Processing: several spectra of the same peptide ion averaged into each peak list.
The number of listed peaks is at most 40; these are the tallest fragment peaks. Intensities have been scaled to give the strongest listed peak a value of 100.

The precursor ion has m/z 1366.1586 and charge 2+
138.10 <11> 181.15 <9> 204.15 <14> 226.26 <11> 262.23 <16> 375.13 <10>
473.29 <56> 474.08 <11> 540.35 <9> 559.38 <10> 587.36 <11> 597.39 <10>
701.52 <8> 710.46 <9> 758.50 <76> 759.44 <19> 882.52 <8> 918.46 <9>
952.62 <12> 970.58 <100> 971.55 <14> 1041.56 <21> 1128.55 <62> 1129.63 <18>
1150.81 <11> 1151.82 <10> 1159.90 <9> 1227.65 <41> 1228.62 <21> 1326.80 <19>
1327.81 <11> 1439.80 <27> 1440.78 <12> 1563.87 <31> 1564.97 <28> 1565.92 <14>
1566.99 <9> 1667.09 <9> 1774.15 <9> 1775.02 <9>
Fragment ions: 262.23: b2+, 375.13: b3+, 473.29: y4+, 587.36: y5-NH3+ or b6-NH3+, 701.52: y6+, 758.50: y7+, 759.44: y7+ 13C, 882.52: y18-H2O++, 970.58: y9+, 971.55: y9+ 13C, 1041.56: y10+, 1128.55: y11+, 1129.63: y11+ 13C, 1227.65: y12+, 1228.62: y12+ 13C, 1326.80: y13+, 1327.81: y13+ 13C, 1439.80: y14+, 1440.78: y14+ 13C, 1667.09: y17+
Best match: NM[Oxidation]ITGAAQM[Oxidation]DGGILVVSAPDGPMPQTK - fairly confident
Mods: oxidation on M2 and oxidation on M9
Backbone bonds with an ion: 12 of 26

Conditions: The specimen is from Zea mays. The technique used to fragment the peptides was HCD. Fragment tolerance: 0.5 m/z.